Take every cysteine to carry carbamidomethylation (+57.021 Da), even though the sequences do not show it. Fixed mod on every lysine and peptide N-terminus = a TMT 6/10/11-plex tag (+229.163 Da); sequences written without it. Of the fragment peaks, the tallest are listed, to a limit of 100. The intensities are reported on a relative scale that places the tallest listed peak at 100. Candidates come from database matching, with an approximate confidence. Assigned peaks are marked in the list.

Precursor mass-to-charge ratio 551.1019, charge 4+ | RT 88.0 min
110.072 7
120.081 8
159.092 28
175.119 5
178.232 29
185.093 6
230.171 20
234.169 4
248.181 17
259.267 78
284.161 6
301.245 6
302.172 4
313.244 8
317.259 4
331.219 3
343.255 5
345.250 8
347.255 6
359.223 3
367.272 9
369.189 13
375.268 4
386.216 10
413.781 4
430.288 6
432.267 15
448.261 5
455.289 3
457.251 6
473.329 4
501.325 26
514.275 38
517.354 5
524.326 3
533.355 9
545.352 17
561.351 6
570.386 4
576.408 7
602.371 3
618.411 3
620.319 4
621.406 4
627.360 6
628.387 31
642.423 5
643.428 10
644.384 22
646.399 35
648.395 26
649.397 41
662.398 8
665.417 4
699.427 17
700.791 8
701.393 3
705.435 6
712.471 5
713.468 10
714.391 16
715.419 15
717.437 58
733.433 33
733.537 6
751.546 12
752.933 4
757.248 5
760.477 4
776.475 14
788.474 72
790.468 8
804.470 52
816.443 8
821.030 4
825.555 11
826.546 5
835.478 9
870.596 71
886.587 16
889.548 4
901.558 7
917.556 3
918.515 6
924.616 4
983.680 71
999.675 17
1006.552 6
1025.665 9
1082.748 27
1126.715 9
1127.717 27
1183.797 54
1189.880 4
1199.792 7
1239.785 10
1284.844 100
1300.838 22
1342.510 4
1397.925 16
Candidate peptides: none found
Observed mass: 2200.378 Da

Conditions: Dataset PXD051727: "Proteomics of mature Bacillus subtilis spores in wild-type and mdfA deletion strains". The sample analysed here came from Bacillus subtilis PY79. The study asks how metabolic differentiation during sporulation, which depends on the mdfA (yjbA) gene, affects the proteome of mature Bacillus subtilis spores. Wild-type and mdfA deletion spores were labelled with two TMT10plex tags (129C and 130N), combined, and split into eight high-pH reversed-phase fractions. Experimental condition: strain: PY79; material: mature spores; extract: high pH reversed-phase peptide fraction; fraction: 8. The sample was digested using trypsin. For these measurements the instrument was Orbitrap Fusion.